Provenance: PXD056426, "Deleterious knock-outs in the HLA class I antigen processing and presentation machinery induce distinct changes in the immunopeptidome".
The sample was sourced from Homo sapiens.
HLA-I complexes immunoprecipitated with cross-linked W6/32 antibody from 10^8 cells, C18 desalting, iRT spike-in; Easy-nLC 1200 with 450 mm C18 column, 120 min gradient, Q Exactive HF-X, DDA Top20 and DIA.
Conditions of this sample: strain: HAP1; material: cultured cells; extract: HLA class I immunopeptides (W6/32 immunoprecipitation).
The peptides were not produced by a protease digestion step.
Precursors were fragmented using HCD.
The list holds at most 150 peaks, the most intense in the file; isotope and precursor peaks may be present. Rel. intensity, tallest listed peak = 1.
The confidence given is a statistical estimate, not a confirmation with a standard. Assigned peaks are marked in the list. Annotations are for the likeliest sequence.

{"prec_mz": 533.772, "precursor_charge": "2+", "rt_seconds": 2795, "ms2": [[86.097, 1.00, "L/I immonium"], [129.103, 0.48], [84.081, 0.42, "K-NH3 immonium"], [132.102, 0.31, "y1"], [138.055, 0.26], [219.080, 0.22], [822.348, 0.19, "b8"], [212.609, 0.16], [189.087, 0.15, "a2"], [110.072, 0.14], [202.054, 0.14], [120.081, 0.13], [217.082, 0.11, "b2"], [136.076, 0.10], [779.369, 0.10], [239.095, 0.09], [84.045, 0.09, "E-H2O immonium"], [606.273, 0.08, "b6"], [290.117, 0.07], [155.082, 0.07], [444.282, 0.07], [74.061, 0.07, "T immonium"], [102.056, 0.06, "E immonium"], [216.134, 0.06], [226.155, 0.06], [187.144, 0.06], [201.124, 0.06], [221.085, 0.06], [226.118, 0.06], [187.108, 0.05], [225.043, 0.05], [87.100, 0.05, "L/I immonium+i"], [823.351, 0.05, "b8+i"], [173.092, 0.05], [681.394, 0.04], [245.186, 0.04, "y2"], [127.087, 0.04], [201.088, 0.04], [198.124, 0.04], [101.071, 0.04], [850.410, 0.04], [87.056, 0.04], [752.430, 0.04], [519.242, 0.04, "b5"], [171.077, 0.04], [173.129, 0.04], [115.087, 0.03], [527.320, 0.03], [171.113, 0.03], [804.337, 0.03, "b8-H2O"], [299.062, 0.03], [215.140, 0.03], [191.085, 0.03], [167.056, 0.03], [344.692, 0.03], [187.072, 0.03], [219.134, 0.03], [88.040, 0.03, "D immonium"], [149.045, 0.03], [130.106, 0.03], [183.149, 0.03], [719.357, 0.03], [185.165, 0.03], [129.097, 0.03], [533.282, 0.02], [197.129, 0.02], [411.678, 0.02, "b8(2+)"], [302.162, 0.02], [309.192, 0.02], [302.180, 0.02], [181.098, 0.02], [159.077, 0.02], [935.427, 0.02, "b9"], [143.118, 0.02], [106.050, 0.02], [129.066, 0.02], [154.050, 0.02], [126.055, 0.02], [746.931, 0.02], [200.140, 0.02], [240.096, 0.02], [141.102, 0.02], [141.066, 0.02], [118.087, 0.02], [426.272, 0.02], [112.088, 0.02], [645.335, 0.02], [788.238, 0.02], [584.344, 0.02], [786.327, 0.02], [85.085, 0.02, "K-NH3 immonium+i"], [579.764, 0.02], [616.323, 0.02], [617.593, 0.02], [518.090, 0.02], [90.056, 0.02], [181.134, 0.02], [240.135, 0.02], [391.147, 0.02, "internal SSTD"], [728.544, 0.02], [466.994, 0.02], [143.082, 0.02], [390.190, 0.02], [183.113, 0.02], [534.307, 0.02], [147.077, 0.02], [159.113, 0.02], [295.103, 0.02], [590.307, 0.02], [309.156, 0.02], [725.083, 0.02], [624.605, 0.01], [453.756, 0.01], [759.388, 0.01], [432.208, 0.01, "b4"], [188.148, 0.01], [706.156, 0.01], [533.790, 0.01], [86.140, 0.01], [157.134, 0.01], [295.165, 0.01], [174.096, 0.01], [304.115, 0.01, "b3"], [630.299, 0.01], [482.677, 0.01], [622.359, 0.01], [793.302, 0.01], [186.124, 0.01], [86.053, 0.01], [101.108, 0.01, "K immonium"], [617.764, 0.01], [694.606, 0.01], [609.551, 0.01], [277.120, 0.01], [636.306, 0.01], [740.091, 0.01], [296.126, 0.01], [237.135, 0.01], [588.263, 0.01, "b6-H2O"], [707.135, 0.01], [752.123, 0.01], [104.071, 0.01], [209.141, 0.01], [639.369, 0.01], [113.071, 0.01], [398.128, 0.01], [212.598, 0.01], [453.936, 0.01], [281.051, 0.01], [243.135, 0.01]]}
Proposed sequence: SESKSSTDIL
Probability correct: 0.95
Alternatives: none in contention
Modified residues: none
Monoisotopic mass: 1065.5190 Da
Explained intensity: 38%
Bonds covered: 7 of 9
Source protein: Protein AHNAK2 (AHNAK2, Q8IVF2)
Protein positions: 5260-5269